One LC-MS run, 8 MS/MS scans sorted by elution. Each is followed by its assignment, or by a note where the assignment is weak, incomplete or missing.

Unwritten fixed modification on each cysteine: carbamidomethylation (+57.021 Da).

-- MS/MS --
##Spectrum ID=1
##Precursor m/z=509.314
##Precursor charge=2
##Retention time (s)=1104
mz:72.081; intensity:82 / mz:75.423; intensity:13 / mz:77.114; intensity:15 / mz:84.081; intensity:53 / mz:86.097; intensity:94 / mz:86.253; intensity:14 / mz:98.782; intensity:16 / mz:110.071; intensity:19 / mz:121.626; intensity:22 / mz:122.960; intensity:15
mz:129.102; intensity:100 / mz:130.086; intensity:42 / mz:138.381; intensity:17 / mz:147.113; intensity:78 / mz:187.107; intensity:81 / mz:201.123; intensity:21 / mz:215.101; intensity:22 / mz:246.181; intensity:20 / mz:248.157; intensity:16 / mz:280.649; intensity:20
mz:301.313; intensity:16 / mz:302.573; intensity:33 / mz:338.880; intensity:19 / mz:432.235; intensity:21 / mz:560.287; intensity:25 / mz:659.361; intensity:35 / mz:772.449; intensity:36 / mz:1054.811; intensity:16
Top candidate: RFQQVLVK 0.99
Explained peaks:
129.102 → y1-H2O
86.097 → immonium L/I
72.081 → immonium V
147.113 → y1
84.081 → immonium K-NH3
130.086 → y1-NH3
772.449 → b6
659.361 → b5
432.235 → b3
246.181 → y2
280.649 → b4^2

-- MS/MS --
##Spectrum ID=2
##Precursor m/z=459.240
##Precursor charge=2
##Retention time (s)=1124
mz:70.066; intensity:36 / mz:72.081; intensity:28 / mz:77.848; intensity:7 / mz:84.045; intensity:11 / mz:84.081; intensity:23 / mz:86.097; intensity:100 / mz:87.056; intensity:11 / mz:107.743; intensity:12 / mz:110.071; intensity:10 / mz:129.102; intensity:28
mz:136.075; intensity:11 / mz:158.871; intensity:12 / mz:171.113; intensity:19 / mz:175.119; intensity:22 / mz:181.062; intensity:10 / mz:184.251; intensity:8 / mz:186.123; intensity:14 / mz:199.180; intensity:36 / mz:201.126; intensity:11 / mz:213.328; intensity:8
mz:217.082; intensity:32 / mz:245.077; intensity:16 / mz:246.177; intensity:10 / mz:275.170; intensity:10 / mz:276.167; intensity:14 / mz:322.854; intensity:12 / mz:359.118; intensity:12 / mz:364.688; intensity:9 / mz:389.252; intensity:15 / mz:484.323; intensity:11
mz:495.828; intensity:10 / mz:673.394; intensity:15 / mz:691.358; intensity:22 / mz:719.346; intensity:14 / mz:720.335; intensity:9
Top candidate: DENVAITR 0.95
Explained peaks:
86.097 → immonium L/I
217.082 → a2
72.081 → immonium V
175.119 → y1
171.113 → int. VA
245.077 → b2
389.252 → y3
673.394 → y6
276.167 → y2
359.118 → b3
84.045 → immonium E-H2O
87.056 → immonium N

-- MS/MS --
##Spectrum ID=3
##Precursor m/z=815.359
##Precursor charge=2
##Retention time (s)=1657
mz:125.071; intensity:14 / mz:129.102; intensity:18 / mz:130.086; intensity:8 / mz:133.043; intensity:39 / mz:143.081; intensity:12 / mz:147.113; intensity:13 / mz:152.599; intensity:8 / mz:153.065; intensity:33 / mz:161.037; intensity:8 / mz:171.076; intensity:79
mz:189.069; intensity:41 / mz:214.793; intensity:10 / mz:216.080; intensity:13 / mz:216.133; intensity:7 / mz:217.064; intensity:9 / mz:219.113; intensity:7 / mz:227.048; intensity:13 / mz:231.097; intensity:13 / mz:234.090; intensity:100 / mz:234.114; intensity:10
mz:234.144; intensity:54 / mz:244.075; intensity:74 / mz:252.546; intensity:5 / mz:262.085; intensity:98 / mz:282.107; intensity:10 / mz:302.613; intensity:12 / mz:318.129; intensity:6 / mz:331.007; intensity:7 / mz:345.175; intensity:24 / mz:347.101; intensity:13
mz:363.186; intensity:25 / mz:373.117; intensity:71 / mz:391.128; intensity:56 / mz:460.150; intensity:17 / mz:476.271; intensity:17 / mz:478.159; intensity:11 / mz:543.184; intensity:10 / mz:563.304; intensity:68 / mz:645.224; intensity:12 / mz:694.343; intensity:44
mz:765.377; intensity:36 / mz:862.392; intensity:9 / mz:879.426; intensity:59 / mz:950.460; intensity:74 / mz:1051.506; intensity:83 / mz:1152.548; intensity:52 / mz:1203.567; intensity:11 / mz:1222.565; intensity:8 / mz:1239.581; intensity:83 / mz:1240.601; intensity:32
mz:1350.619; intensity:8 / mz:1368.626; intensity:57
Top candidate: CTESTTANAMSLESK 0.99
Explained peaks:
234.090 → a2
262.085 → b2
1051.506 → y10
1239.581 → y12
950.460 → y9
244.075 → b2-H2O
373.117 → b3-H2O
563.304 → y5
879.426 → y8
1368.626 → y13
391.128 → b3
234.144 → y2
1152.548 → y11
694.343 → y6
133.043 → a1
765.377 → y7
363.186 → y3
345.175 → y3-H2O
129.102 → y1-H2O
476.271 → y4
460.150 → b4-H2O
231.097 → int. TE
147.113 → y1
478.159 → b4
862.392 → y8-NH3
1350.619 → y13-H2O
1222.565 → y12-NH3
130.086 → y1-NH3
216.133 → y2-H2O
318.129 → int. TES

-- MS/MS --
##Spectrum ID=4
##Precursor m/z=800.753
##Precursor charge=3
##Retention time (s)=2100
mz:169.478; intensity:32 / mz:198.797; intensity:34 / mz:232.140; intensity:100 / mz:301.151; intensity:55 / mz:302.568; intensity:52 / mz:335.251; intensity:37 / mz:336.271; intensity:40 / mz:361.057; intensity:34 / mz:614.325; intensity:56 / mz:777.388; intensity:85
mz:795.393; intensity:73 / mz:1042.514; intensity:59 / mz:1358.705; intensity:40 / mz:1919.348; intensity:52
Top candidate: KGDKVVTLFNQQHQYGPIDGR 0.90
Explained peaks:
232.140 → y2
777.388 → y7
1042.514 → y9
614.325 → y6
301.151 → b3

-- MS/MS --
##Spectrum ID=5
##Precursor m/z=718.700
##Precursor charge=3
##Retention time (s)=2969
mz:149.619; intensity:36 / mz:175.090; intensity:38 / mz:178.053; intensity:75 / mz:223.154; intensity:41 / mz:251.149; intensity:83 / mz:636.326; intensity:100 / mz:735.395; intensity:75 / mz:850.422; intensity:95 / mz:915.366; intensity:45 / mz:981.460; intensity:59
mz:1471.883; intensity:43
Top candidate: KDYVILGGGQAAMDVTTTSAR 0.60
Explained peaks:
636.326 → y6
850.422 → y8
735.395 → y7
981.460 → y9

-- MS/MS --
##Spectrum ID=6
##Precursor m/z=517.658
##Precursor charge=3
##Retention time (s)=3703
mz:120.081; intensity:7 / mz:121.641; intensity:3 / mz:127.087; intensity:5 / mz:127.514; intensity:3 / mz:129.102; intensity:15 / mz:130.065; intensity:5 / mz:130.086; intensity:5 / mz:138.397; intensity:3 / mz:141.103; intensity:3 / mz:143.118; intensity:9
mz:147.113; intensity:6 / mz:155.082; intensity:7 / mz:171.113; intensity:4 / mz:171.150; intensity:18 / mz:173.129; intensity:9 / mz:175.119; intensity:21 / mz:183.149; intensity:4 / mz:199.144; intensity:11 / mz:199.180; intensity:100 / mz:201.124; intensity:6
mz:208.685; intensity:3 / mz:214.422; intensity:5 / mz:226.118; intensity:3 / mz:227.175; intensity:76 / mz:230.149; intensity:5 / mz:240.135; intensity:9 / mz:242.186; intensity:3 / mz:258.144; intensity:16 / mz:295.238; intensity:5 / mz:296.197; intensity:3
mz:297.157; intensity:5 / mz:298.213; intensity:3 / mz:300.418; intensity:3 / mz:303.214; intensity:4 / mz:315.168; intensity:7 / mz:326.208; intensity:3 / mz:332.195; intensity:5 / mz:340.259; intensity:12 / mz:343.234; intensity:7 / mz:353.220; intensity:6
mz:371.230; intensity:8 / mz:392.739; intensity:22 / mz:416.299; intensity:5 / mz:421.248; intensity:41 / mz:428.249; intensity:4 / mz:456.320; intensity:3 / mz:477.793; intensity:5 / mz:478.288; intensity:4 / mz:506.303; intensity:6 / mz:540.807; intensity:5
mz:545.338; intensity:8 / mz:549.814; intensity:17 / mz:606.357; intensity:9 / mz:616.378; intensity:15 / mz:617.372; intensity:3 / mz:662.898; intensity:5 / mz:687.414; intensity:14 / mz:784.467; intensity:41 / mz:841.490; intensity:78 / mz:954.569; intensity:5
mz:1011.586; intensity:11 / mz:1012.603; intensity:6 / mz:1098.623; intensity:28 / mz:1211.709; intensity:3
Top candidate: ILLLSGIGPAAELKR 0.99
Explained peaks:
199.180 → a2
841.490 → y8
227.175 → b2
421.248 → y8^2
784.467 → y7
1098.623 → y11
392.739 → y7^2
175.119 → y1
549.814 → y11^2
258.144 → int. LSG
616.378 → y5
687.414 → y6
340.259 → b3
1011.586 → y10
240.135 → int. PAA
606.357 → y12^2
143.118 → int. GI-CO
173.129 → int. LS-CO
545.338 → y4
371.230 → int. ELK
155.082 → int. GP
315.168 → int. SGIG
201.124 → int. LS
506.303 → y10^2
353.220 → int. ELK-H2O
416.299 → y3
662.898 → y13^2
297.157 → int. GPAA
540.807 → y11-H2O^2
477.793 → y9^2
127.087 → int. GP-CO
954.569 → y9
171.113 → int. GI
303.214 → y2
226.118 → int. GPA
1211.709 → y12
242.186 → int. LK

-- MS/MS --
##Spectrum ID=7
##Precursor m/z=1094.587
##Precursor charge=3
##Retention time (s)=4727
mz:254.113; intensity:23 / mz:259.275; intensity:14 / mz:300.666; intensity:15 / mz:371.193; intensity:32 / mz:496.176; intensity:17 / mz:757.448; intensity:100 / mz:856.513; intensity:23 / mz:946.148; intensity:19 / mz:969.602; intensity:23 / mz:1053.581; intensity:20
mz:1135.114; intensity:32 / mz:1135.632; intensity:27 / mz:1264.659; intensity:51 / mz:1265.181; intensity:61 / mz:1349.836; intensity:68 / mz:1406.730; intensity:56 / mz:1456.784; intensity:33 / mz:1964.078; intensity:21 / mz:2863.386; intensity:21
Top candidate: SSPVVGNICVYAAQDQDKPVAIIVPVEATLK 0.90
Explained peaks:
757.448 → y7
1349.836 → y13
1406.730 → y26^2
1264.659 → y23^2
371.193 → b4
1135.114 → y21^2
856.513 → y8
254.113 → b3-H2O
969.602 → y9
1964.078 → y18
1053.581 → y20^2

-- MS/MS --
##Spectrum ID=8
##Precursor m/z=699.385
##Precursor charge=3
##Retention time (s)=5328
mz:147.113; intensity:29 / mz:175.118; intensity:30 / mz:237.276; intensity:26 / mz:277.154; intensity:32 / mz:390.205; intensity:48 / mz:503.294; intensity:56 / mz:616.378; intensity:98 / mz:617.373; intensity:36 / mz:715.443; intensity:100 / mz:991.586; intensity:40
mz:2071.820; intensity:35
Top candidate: FVYQPLDELYIVLITNR 0.90
Explained peaks:
715.443 → y6
616.378 → y5
503.294 → y4
390.205 → y3
991.586 → y8
617.373 → y10^2
277.154 → int. LY
175.118 → y1

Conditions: Taxon: Aspergillus brasiliensis CBS 101740. Shotgun proteomics compared Aspergillus brasiliensis conidia exposed to a high-fluence pulsed-light treatment (xenon lamp) with untreated conidia, to assess molecular alterations such as oxidative damage. Four biological replicates per condition, label-free. Recorded for this sample: strain: CBS 101740; material: conidia; treatment: untreated control; dose: 0 J/cm2. Enzyme: trypsin. Instrument for these spectra: Q Exactive HF.